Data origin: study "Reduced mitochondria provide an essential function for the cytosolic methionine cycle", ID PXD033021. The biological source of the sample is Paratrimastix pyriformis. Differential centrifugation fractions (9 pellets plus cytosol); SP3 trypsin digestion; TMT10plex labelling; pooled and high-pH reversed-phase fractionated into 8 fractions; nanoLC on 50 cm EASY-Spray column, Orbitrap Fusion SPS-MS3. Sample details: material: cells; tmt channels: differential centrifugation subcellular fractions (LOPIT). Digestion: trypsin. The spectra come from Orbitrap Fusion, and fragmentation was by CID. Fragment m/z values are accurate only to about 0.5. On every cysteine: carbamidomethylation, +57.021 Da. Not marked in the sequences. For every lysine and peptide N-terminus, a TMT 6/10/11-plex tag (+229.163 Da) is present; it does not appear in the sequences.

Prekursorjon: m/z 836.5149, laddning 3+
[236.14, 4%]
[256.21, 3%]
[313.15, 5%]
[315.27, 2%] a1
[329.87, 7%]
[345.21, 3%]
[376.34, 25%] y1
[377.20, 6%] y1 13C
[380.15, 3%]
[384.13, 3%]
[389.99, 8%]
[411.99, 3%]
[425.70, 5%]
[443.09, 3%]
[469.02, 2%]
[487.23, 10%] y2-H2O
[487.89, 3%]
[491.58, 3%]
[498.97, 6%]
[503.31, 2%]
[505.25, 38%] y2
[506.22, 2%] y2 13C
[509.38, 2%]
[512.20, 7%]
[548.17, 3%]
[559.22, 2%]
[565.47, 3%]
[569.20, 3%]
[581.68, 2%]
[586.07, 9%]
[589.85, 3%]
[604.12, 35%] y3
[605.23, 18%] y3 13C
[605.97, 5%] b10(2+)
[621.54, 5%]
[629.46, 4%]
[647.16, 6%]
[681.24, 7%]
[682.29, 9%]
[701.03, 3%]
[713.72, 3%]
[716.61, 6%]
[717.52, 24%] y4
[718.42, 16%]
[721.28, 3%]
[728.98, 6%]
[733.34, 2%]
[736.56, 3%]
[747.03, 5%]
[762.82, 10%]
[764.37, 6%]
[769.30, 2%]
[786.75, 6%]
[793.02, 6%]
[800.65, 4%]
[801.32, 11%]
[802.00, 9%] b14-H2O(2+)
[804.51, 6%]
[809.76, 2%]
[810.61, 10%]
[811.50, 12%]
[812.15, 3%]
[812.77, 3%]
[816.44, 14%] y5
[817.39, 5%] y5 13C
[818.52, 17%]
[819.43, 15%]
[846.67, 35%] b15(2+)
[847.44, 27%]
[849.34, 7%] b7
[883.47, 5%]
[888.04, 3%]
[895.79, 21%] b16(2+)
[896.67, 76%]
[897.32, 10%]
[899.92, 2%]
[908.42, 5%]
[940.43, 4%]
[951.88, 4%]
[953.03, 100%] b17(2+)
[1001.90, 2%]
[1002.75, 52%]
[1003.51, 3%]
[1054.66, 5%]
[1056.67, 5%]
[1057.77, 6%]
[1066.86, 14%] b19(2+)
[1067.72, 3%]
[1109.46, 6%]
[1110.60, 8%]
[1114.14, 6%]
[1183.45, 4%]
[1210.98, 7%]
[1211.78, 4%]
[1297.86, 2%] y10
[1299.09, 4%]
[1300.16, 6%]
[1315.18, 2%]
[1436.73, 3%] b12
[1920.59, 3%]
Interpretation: LGPALPAFLTPEALAVLVEK
P(correct): 99%
Alternative assignments: none close
Mods: only the fixed ones
Molecular formula: C114[13C]8H201N23[15N]2O30
Intensity explained: 41%
Cleavages seen: 8 of 19
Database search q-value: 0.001
Neutral mass: 2506.523 Da